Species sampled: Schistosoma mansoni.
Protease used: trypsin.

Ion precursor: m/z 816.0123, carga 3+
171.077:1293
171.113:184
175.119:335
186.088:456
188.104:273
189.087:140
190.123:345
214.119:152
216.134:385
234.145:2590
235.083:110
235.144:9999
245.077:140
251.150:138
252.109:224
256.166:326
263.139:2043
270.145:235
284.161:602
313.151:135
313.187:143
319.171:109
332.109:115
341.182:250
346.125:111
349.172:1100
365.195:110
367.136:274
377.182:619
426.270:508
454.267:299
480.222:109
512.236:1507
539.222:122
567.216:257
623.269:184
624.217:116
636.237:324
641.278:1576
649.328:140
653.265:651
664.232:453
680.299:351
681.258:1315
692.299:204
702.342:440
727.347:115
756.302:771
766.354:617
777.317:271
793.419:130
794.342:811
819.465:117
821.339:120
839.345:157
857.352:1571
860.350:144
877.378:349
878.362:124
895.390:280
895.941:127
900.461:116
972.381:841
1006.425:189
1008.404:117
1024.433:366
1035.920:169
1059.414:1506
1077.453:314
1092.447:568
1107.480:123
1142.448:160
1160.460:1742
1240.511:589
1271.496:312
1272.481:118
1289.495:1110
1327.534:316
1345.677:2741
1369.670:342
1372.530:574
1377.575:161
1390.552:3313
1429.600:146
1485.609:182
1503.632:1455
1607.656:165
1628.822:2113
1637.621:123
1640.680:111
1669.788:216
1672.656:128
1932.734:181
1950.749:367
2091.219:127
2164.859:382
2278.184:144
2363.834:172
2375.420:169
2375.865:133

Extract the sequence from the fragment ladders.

From precursor m/z 816.0123 and charge 3+, the neutral mass comes to 2445.015 Da.

The y series is read from the C-terminus and starts from water plus a proton (19.018):
y2 234.145: +215.127 = a gap that fits K + S (order open)
y3 349.172: +115.027 = D
y4 512.236: +163.064 = Y
y5 641.278: +129.042 = E
y6 756.302: +115.024 = D
y7 857.352: +101.050 = T
y8 972.381: +115.029 = D
y9 1059.414: +87.033 = S
y10 1160.460: +101.046 = T
y11 1289.495: +129.035 = E
y12 1390.552: +101.057 = T
y13 1503.632: +113.080 = L/I
y14 1640.680: +137.048 = H
From the final y ion to the full peptide (MH+): 805.34 = a gap, not read here

Starting from a proton (1.007), the b series reads from the N-terminus:
b2 263.139: +262.132 = a gap that fits V + Y (order open)
b3 377.182: +114.043 = N

Joining the ladders at b 377.182 and y 1640.680: 429.17 = a gap, not read here

That gives [262.132 Da]N[429.17 Da]HLTETSDTDEYD[215.127 Da]; these steps do not settle the rest. I and L are not distinguished.

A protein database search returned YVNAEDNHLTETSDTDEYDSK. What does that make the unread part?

Gap 262.132 -> YV (262.132)
Gap 429.17 -> AEDN (429.150)
Gap 215.127 -> SK (215.127)
Calculated mass 2445.009 Da; observed 2445.015 Da.

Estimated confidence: near certain
Marked peaks:
mz,ion
235.144,a2
1390.552,y12
234.145,y2
263.139,b2
1160.460,y10
641.278,y5
857.352,y7
512.236,y4
1059.414,y9
1503.632,y13
171.077,int(TS-H2O)
1289.495,y11
349.172,y3
972.381,y8
756.302,y6
377.182,b3
1372.530,y12-H2O
1092.447,y19++
186.088,int(NA)
216.134,y2-H2O
1271.496,y11-H2O
367.136,int(DNH)
252.109,int(NH)
623.269,y5-H2O
1142.448,y10-H2O
839.345,y7-H2O
214.119,int(VN)
245.077,int(ED)
189.087,int(TS)
251.150,int(HL)
1272.481,y11-NH3
332.109,int(DTD)
346.125,int(TDE)
1640.680,y14
365.195,int(NHL)
480.222,int(DNHL)